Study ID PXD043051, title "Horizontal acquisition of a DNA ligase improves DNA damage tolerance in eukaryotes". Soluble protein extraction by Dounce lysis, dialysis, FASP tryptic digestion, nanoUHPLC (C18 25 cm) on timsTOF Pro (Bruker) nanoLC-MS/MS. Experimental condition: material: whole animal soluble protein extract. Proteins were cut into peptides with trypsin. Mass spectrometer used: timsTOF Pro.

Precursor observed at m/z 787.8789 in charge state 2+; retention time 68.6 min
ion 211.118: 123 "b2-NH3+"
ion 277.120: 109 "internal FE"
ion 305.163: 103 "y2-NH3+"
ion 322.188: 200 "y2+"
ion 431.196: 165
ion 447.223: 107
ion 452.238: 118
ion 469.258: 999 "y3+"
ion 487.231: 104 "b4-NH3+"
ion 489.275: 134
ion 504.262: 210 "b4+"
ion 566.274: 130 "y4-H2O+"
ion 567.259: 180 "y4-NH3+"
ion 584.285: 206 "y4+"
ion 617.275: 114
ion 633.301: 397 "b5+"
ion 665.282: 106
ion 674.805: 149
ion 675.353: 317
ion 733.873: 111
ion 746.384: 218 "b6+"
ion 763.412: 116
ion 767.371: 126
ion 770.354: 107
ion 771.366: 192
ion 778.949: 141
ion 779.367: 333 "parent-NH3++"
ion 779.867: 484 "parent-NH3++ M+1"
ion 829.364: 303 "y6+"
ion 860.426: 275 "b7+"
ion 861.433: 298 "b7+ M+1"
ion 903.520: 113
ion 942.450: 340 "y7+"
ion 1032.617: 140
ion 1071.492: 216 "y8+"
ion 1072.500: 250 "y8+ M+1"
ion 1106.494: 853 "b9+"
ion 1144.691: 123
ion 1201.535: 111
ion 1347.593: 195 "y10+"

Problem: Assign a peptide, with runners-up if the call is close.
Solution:
#1 ARFEELNMDFFR, probability 99%